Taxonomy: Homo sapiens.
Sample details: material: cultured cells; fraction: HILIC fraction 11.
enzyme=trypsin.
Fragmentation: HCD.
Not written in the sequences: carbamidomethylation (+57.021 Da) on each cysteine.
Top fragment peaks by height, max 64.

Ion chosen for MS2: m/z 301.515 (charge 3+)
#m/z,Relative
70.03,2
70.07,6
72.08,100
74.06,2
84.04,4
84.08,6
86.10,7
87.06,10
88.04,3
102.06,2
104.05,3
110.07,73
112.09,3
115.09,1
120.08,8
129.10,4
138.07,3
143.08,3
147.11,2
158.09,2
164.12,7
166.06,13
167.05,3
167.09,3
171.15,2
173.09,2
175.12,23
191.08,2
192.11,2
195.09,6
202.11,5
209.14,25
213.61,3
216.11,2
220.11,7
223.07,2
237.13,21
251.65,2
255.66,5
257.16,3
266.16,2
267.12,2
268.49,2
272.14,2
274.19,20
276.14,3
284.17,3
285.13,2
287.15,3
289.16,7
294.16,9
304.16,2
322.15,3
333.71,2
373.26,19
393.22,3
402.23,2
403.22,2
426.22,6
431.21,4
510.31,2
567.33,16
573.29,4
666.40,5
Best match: VHVGHVVR, 0.99
Modified residues: none
Calculated mass: 901.5246 Da
Bond coverage: 7 of 7
Source protein: Kanadaptin (SLC4A1AP, Q9BWU0)
Organism: Homo sapiens
Observed mass: 901.523 Da
Order not fixed by the main ion series: none
Assignments:
72.08  imm. V
110.07  imm. H
112.09  imm. R-NH3
158.09  y(1)-NH3
167.09  internal GH-CO
175.12  y(1)
195.09  internal GH
209.14  a(2)
237.13  b(2)
255.66  y(4)++
257.16  y(2)-NH3
268.49  y(7)+++
274.19  y(2)
284.17  y(5)++
294.16  internal HVG
333.71  y(6)++
373.26  y(3)
393.22  b(4)
402.23  y(7)++
431.21  internal HVGH
510.31  y(4)
567.33  y(5)
666.40  y(6)